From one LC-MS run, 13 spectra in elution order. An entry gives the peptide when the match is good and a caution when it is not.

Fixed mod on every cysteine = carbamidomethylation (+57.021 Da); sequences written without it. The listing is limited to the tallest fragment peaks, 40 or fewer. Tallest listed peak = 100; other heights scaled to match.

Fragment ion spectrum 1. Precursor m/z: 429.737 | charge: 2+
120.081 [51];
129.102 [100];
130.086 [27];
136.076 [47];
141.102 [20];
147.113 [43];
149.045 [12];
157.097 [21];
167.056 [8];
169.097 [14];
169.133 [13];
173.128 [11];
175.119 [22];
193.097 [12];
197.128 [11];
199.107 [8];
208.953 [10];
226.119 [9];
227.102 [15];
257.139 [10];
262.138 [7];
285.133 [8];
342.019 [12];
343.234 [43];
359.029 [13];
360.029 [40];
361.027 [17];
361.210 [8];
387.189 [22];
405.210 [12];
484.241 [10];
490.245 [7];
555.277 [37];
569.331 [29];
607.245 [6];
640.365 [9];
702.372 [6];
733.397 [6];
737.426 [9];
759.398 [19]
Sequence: VGAGNVVDK, confident
Monoisotopic mass: 857.4607 Da
Labelled peaks:
147.113 → y1
262.138 → y2
361.210 → y3
702.372 → y7
759.398 → y8
157.097 → b2
130.086 → y1-NH3
129.102 → a2

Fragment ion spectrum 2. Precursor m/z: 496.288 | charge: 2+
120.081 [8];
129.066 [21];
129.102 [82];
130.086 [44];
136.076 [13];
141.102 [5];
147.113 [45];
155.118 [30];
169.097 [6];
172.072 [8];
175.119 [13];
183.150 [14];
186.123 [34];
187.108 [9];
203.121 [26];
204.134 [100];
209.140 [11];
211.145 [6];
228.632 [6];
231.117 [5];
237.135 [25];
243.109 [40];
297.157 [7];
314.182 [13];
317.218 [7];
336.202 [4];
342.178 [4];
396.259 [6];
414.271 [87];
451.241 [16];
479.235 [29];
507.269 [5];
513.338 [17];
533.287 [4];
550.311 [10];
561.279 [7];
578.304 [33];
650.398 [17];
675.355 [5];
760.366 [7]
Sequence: AGNVHVPIGK, confident
Monoisotopic mass: 990.5611 Da
Labelled peaks:
147.113 → y1
204.134 → y2
317.218 → y3
414.271 → y4
513.338 → y5
650.398 → y6
129.066 → b2
243.109 → b3
342.178 → b4
479.235 → b5
578.304 → b6
675.355 → b7
129.102 → y1-H2O
130.086 → y1-NH3
186.123 → y2-H2O
187.108 → y2-NH3
396.259 → y4-H2O
231.117 → b5-H2O++
561.279 → b6-NH3
314.182 → a4
451.241 → a5
550.311 → a6
172.072 → internal GN
183.150 → internal PI-CO
209.140 → internal VH-CO
211.145 → internal PI
237.135 → internal VH
336.202 → internal VHV

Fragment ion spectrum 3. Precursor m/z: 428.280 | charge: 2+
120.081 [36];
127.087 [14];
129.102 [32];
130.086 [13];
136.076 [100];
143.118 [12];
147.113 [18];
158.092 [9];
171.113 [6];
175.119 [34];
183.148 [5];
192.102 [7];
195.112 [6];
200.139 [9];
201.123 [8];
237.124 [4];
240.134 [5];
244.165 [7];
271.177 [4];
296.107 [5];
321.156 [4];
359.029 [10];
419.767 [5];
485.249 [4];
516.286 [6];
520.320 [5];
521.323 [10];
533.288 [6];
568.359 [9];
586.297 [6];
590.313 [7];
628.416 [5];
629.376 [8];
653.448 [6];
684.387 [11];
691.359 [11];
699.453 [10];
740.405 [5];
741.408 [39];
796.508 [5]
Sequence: RAILNLR, leaning or RALINIR, doubtful
Labelled peaks, taking the likeliest candidate:
175.119 → y1
628.416 → y5
699.453 → y6
568.359 → b5
158.092 → y1-NH3
271.177 → y2-NH3
419.767 → p-NH3++

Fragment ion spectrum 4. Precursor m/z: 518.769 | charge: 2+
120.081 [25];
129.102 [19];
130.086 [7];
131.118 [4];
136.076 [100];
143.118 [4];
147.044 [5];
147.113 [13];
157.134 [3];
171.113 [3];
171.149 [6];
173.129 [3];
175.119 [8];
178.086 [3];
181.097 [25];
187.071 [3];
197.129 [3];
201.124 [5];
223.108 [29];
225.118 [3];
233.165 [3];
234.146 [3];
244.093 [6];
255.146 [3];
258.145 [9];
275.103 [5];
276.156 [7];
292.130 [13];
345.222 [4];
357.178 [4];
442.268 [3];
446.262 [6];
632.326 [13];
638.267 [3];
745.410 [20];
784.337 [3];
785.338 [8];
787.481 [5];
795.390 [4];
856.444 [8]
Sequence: YQLGEGIEK, confident
Monoisotopic mass: 1035.5237 Da
Labelled peaks:
147.113 → y1
276.156 → y2
446.262 → y4
632.326 → y6
745.410 → y7
292.130 → b2
129.102 → y1-H2O
130.086 → y1-NH3
258.145 → y2-H2O
856.444 → y8-NH3
275.103 → b2-NH3
143.118 → internal LG-CO
171.113 → internal LG
187.071 → internal GE
244.093 → internal GEG
357.178 → internal LGEG
136.076 → immonium Y

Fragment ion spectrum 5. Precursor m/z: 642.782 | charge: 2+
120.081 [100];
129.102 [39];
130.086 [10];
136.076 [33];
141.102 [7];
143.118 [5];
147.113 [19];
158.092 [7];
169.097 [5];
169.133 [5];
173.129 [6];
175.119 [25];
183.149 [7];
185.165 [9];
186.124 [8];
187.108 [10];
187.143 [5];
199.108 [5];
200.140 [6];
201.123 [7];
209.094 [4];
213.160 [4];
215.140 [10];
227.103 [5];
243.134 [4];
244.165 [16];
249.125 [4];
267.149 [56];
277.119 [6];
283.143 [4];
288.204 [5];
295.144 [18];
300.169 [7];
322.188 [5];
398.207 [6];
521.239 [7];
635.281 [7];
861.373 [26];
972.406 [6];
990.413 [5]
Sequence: FFEPENGGMEK, confident
Monoisotopic mass: 1283.5492 Da
Labelled peaks:
147.113 → y1
635.281 → y6
861.373 → y8
990.413 → y9
295.144 → b2
521.239 → b4
129.102 → y1-H2O
130.086 → y1-NH3
972.406 → y9-H2O
267.149 → a2
199.108 → internal EP-CO
227.103 → internal EP
249.125 → internal FE-CO
277.119 → internal FE
120.081 → immonium F

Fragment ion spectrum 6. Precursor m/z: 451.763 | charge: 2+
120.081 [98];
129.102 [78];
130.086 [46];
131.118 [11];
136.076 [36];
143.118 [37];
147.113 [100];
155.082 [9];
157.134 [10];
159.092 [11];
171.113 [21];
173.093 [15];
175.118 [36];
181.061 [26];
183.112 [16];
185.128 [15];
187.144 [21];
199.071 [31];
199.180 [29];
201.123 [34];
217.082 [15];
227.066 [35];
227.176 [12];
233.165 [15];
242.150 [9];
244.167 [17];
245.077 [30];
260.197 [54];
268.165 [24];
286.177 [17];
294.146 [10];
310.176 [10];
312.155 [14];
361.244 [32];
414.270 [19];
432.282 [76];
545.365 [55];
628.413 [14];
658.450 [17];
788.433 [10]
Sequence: EDIIATLK, confident
Monoisotopic mass: 901.5120 Da
Labelled peaks:
147.113 → y1
260.197 → y2
361.244 → y3
432.282 → y4
545.365 → y5
658.450 → y6
245.077 → b2
129.102 → y1-H2O
130.086 → y1-NH3
414.270 → y4-H2O
227.066 → b2-H2O
217.082 → a2
155.082 → internal AT-H2O
157.134 → internal IA-CO
173.093 → internal AT
185.128 → internal IA
199.180 → internal II-CO
227.176 → internal II
268.165 → internal IAT-H2O
286.177 → internal IAT

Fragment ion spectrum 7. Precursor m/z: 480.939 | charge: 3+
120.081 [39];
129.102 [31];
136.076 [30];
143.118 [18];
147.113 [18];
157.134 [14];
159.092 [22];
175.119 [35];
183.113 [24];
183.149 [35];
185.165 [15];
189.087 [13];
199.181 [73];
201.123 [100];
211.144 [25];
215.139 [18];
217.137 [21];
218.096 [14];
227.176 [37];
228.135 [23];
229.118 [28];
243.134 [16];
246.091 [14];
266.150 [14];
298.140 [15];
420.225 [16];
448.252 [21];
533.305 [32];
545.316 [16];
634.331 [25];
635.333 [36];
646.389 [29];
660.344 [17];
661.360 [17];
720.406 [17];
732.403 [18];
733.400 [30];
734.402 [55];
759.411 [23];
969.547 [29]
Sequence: LNMLPLVDKNQR, confident
Monoisotopic mass: 1439.7919 Da
Labelled peaks:
175.119 → y1
545.316 → y4
660.344 → y5
759.411 → y6
969.547 → y8
228.135 → b2
533.305 → y9-NH3++

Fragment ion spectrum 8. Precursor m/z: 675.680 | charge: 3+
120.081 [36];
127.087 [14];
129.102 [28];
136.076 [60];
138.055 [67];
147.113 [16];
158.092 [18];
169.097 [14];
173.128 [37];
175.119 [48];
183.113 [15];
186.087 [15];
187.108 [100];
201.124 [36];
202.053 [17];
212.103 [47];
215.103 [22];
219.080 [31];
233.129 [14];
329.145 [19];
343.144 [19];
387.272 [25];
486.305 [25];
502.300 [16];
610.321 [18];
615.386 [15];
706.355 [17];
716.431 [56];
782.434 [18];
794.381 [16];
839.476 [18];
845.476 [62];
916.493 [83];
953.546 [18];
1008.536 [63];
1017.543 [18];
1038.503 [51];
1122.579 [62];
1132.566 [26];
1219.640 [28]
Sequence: DVNAMVIGAHGDLM(ox)VPLTR, fairly confident
Monoisotopic mass: 2024.0183 Da
Labelled peaks:
175.119 → y1
486.305 → y4
1017.543 → y9
215.103 → b2
329.145 → b3
158.092 → y1-NH3
953.546 → y9-CH4SO
187.108 → a2

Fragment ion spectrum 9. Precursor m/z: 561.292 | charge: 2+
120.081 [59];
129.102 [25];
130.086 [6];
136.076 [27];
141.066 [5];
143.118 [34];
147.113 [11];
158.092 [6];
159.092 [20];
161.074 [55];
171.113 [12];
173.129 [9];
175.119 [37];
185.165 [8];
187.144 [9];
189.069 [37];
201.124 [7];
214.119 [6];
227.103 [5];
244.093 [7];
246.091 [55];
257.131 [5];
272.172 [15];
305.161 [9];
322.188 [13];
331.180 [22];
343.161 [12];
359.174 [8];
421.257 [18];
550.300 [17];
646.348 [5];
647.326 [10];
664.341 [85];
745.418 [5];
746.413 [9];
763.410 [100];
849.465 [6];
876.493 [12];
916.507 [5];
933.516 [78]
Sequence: GMGLVNEVFR, confident
Monoisotopic mass: 1120.5699 Da
Labelled peaks:
175.119 → y1
322.188 → y2
421.257 → y3
550.300 → y4
664.341 → y5
763.410 → y6
876.493 → y7
933.516 → y8
189.069 → b2
246.091 → b3
359.174 → b4
158.092 → y1-NH3
305.161 → y2-NH3
161.074 → a2
331.180 → a4
143.118 → internal GL-CO
171.113 → internal GL
214.119 → internal VN
244.093 → internal NE
343.161 → internal VNE
120.081 → immonium F

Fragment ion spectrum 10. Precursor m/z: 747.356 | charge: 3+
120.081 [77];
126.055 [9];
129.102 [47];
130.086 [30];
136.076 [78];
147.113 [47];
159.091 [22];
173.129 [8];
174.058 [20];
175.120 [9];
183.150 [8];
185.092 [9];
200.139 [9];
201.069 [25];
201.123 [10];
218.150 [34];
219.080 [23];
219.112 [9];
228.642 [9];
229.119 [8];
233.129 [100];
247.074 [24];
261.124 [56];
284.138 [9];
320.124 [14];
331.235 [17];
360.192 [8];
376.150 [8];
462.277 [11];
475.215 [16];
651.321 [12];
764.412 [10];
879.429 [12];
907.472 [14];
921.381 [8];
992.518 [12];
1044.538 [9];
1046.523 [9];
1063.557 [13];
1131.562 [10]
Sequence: MDPYVDLFQSHGGSMIMLAK, fairly confident
Monoisotopic mass: 2239.0476 Da
Labelled peaks:
147.113 → y1
218.150 → y2
331.235 → y3
462.277 → y4
907.472 → y9
1044.538 → y10
1131.562 → y11
247.074 → b2
129.102 → y1-H2O
130.086 → y1-NH3
200.139 → y2-H2O
201.123 → y2-NH3
219.080 → a2
229.119 → internal DL
233.129 → internal PY-CO
261.124 → internal PY
360.192 → internal PYV
376.150 → internal DPY
475.215 → internal DPYV
120.081 → immonium F
136.076 → immonium Y

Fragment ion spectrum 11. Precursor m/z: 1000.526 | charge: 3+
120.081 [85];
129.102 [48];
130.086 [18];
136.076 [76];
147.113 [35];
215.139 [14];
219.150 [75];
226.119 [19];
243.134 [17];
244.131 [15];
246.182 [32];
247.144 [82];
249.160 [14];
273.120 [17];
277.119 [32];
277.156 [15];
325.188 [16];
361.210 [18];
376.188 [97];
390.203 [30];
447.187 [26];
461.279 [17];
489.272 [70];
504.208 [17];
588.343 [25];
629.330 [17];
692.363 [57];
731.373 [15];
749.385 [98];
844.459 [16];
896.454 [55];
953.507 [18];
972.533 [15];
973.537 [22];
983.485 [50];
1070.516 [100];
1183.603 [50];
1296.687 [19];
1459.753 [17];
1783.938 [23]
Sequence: VFELVSANIDKPAGVYLLSSFGPSFDVK, confident
Monoisotopic mass: 2998.5692 Da
Labelled peaks:
147.113 → y1
246.182 → y2
361.210 → y3
692.363 → y6
749.385 → y7
896.454 → y8
983.485 → y9
1070.516 → y10
1183.603 → y11
1296.687 → y12
1459.753 → y13
1783.938 → y17
247.144 → b2
376.188 → b3
489.272 → b4
588.343 → b5
973.537 → b9
129.102 → y1-H2O
130.086 → y1-NH3
731.373 → y7-H2O
219.150 → a2
461.279 → a4
215.139 → internal EL-CO
226.119 → internal PAG
243.134 → internal EL
244.131 → internal DK
249.160 → internal YL-CO
273.120 → internal SAN
277.119 → internal FE
277.156 → internal YL
325.188 → internal PAGV
390.203 → internal FEL
447.187 → internal PSFD
120.081 → immonium F
136.076 → immonium Y

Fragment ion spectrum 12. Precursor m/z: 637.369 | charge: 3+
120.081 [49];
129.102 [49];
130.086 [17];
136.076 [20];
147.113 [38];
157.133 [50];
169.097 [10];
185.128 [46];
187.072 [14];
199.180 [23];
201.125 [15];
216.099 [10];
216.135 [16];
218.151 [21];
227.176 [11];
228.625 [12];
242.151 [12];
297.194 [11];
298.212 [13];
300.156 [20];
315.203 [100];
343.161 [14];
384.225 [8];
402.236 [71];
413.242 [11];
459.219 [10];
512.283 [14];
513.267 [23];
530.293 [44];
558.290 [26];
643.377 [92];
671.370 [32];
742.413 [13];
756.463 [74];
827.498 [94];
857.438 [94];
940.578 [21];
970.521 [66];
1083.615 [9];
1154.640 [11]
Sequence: SKNEVIADIIALLQSPAK, confident
Monoisotopic mass: 1909.0884 Da
Labelled peaks:
147.113 → y1
218.151 → y2
315.203 → y3
402.236 → y4
530.293 → y5
643.377 → y6
756.463 → y7
827.498 → y8
940.578 → y9
216.135 → b2
459.219 → b4
558.290 → b5
671.370 → b6
742.413 → b7
857.438 → b8
970.521 → b9
1083.615 → b10
1154.640 → b11
129.102 → y1-H2O
130.086 → y1-NH3
201.125 → y2-NH3
297.194 → y3-H2O
384.225 → y4-H2O
512.283 → y5-H2O
513.267 → y5-NH3
157.133 → internal IA-CO
169.097 → internal PA
185.128 → internal IA
187.072 → internal AD
199.180 → internal II-CO
216.099 → internal QS
227.176 → internal II
242.151 → internal LQ
298.212 → internal IIA
300.156 → internal IAD
343.161 → internal NEV
413.242 → internal EVIA

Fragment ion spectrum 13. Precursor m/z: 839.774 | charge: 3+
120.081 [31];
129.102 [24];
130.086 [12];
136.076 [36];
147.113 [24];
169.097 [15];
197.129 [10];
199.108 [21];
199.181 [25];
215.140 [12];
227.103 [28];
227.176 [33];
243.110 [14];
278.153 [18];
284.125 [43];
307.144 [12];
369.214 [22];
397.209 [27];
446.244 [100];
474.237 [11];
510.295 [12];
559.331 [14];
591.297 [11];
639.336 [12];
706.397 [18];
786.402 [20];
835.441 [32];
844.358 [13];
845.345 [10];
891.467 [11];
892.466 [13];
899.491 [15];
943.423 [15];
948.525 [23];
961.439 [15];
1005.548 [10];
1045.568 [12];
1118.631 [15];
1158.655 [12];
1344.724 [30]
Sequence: AADGNNFGTVLIPEGLIEFIPAMK, fairly confident
Monoisotopic mass: 2516.2985 Da
Labelled peaks:
147.113 → y1
278.153 → y2
446.244 → y4
559.331 → y5
706.397 → y6
835.441 → y7
948.525 → y8
1118.631 → y10
1344.724 → y12
129.102 → y1-H2O
130.086 → y1-NH3
284.125 → internal PEG
397.209 → internal IPEG
510.295 → internal PEGLI
639.336 → internal PEGLIE
120.081 → immonium F

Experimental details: The protease used was trypsin. Data were collected with HCD fragmentation on Q Exactive HF.